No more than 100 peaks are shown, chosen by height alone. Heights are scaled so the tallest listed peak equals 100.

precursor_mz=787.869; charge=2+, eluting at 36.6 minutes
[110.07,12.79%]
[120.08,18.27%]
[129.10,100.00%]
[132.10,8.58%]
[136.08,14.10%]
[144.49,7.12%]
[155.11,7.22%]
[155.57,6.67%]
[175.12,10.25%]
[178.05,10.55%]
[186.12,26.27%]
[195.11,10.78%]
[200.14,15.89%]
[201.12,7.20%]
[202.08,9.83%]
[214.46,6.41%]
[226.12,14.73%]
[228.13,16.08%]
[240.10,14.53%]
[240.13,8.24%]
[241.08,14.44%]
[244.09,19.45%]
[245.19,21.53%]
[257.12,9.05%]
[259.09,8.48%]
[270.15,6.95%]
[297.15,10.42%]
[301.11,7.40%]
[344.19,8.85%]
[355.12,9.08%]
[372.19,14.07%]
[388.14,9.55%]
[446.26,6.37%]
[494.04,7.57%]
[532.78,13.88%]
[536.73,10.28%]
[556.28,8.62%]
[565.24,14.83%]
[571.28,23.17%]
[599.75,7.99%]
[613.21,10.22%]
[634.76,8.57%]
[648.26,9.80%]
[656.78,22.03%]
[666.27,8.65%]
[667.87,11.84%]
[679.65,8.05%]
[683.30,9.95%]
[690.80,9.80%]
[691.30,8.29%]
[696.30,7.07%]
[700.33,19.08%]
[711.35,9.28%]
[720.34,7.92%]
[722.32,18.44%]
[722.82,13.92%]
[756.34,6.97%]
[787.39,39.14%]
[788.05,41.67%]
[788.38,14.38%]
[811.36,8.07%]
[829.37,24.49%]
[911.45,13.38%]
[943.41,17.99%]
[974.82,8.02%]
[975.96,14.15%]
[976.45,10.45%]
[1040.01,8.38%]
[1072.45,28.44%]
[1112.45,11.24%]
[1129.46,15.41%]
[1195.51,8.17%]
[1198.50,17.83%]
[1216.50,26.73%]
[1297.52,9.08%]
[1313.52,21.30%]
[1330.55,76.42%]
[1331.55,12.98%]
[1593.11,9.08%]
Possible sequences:
- GKQQEEENEGSNIL, 98%
Modifications: none
Chemical formula: C63H103N19O28
Explained intensity: 50%
From protein: Glycinin G2 (GY2, P04405)
Residues: 205-218
Observed mass: 1573.723 Da
Peptide ends: one end was not made by the enzyme
Residues the ladder does not order: G1-K2, Q3-E5
Annotation:
m/z 132.10: y1
m/z 186.12: b2
m/z 200.14: internal NI-CO
m/z 202.08: internal SN
m/z 228.13: internal NI
m/z 241.08: internal EE-H2O
m/z 244.09: internal EN
m/z 245.19: y2
m/z 257.12: internal QQ
m/z 259.09: internal EE
m/z 297.15: b3-NH3
m/z 301.11: internal NEG
m/z 372.19: internal GSNI
m/z 388.14: internal NEGS
m/z 446.26: y4
m/z 536.73: b9++
m/z 565.24: b10++
m/z 571.28: b5
m/z 599.75: b11-H2O++
m/z 656.78: b12-H2O++
m/z 683.30: b6-NH3
m/z 700.33: b6
m/z 722.32: b13++
m/z 722.82: b13++ isotope
m/z 811.36: b7-H2O
m/z 829.37: b7
m/z 943.41: b8
m/z 1072.45: b9
m/z 1112.45: b10-NH3
m/z 1129.46: b10
m/z 1198.50: b11-H2O
m/z 1216.50: b11
m/z 1313.52: b12-NH3
m/z 1330.55: b12
m/z 1331.55: b12 isotope

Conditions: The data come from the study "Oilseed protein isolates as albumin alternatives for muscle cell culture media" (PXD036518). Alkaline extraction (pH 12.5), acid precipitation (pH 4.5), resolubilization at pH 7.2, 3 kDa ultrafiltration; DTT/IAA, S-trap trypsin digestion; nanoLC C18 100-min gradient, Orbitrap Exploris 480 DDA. The sample: organism: Glycine max; material: soybean protein isolate; extract: alkaline extraction, acid precipitation, soluble at pH 7.2, ultrafiltration 3 kDa. Enzymatic digestion was performed using trypsin. Acquisition: HCD on Orbitrap Exploris 480.